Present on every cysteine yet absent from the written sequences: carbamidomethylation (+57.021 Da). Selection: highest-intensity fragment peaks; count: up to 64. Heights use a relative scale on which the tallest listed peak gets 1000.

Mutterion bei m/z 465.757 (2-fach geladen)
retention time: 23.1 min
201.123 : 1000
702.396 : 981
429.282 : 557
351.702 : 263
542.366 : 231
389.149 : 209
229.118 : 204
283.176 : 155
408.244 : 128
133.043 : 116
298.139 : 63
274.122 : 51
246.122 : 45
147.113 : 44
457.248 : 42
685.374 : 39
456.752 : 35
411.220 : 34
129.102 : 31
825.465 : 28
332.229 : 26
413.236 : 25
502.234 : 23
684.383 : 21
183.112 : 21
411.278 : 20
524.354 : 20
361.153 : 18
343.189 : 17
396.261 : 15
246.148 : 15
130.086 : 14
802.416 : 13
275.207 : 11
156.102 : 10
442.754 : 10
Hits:
1. DICLPGKK (0.99)
Modifications: only the fixed ones
Molecular formula: C40H71N11O12S
Calculated monoisotopic mass: 929.5004 Da
Cleavages seen: 7 of 7
Precursor neutral mass: 929.499 Da
Residues the ladder does not order: none
Ions assigned: y1 at 147.11, y2 at 275.21, y3 at 332.23, y4 at 429.28, y5 at 542.37, y6 at 702.40, y6²⁺ at 351.70, y7²⁺ at 408.24, b2 at 229.12, b3 at 389.15, b4 at 502.23, y1-H2O at 129.10, y1-NH3 at 130.09, y6-NH3 at 685.37, y6-NH3²⁺ at 343.19, a2 at 201.12, a3 at 361.15, precursor-H2O²⁺ at 456.75, precursor-NH3²⁺ at 457.25, int. IC at 274.12, int. PGK at 283.18, int. LPGK at 396.26, imm C(cam) at 133.04

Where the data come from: How were the ions fragmented? By HCD. No biological sample was used; the peptides were synthesised.